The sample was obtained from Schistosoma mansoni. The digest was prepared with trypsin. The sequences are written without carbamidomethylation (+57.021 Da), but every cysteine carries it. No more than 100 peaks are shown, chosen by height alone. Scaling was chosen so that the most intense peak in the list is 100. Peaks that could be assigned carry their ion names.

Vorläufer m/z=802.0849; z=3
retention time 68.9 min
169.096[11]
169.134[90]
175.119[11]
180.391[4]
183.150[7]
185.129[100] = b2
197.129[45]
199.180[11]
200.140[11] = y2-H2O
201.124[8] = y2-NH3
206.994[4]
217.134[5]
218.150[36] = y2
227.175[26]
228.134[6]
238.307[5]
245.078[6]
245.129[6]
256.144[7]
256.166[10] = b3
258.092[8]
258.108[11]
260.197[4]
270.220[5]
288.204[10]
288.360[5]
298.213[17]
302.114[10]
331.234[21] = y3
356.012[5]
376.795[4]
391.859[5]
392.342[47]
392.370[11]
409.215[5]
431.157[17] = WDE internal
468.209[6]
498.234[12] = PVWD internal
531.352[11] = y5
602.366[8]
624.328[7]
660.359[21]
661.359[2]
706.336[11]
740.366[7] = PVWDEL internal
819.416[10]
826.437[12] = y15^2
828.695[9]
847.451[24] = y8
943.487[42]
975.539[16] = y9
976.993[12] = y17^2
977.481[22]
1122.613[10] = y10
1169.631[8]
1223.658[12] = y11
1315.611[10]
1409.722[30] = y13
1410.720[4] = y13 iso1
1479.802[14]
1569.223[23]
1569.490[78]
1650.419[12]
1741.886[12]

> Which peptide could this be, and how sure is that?
ALAPVWDELGETFKNSDTVIAK
Probability correct: 99%